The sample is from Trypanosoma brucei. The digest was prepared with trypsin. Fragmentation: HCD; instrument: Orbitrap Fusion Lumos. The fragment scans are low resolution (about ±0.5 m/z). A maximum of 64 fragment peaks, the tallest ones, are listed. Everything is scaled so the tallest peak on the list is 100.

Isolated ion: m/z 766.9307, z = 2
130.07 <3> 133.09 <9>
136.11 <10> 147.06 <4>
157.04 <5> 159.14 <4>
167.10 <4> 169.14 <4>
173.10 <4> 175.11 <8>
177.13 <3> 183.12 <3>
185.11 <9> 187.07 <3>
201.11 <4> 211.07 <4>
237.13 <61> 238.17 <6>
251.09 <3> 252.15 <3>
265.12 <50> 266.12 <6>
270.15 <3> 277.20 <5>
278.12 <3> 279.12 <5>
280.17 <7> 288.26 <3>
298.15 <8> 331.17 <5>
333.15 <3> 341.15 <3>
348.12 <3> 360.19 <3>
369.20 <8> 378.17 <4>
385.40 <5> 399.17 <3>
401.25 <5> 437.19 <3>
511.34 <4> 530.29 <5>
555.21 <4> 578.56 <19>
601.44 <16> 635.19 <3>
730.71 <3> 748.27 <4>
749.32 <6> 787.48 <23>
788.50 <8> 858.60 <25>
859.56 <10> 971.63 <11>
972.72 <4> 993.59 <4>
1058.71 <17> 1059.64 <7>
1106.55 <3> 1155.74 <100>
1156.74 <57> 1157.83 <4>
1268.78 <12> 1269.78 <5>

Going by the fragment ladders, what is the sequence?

The uncharged mass of the precursor at m/z 766.9307 (2+) is 1531.847 Da.

y ions: C-terminus first, starting mass water plus a proton (19.018):
y1 175.11: +156.09 = R
y2 288.26: +113.15 = L/I
y3 401.25: +112.99 = L/I
y4 530.29: +129.04 = E
y5 601.44: +71.15 = A
y6 787.48: +186.04 = W
y7 858.60: +71.12 = A
y8 971.63: +113.03 = L/I
y9 1058.71: +87.08 = S
y10 1155.74: +97.03 = P
y11 1268.78: +113.04 = L/I
Mass difference, last y ion to MH+: 264.07 = a gap, perhaps T + Y

With a proton (1.007) as the starting point, the b ladder from the N-terminus reads:
b2 265.12: +264.11 = a gap, perhaps T + Y
b3 378.17: +113.05 = L/I

Sequence with mass gaps: [264.11 Da]LPSLAWAELLR. L stands for leucine or isoleucine, which have the same mass.

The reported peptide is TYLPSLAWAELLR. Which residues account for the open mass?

264.11: TY, 264.111 by calculation
The whole peptide comes to 1531.840 Da, against 1531.847 measured.

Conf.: near certain, 99%
Labelled peaks: 136.11: Y immonium, 159.14: W immonium, 175.11: y1, 237.13: a2, 265.12: b2, 288.26: y2, 360.19: b3-H2O, 378.17: b3, 401.25: y3, 530.29: y4, 578.56: y10++, 601.44: y5, 787.48: y6, 788.50: y6 isotope, 858.60: y7, 859.56: y7 isotope, 971.63: y8, 972.72: y8 isotope, 1058.71: y9, 1059.64: y9 isotope, 1155.74: y10, 1156.74: y10 isotope, 1268.78: y11, 1269.78: y11 isotope